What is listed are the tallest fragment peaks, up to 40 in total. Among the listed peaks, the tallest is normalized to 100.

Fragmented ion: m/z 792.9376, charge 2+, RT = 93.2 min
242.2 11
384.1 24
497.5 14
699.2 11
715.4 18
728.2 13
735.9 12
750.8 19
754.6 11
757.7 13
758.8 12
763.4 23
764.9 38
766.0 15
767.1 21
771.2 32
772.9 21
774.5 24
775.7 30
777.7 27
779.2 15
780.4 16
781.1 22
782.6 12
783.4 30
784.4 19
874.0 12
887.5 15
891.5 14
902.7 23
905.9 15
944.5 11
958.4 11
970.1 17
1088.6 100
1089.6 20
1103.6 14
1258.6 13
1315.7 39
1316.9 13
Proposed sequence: (cam)-VIGGLPDVVTIMEGK [0.35]
Observed mass: 1583.861 Da
Fragment ions:
ion	m/z
a2	242.2
b4	384.1
b5	497.5
y10	1088.6
y10+i	1089.6
b11-H2O	1103.6
y12	1258.6
y13	1315.7

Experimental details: Sample from Mus musculus. The sample: strain: C57BL/6J; material: soleus muscle; treatment: hindlimb unloading. The proteins underwent trypsin digestion. MS instrument: LTQ Orbitrap Elite. Fragments were measured at unit resolution, so match them within 0.5 m/z.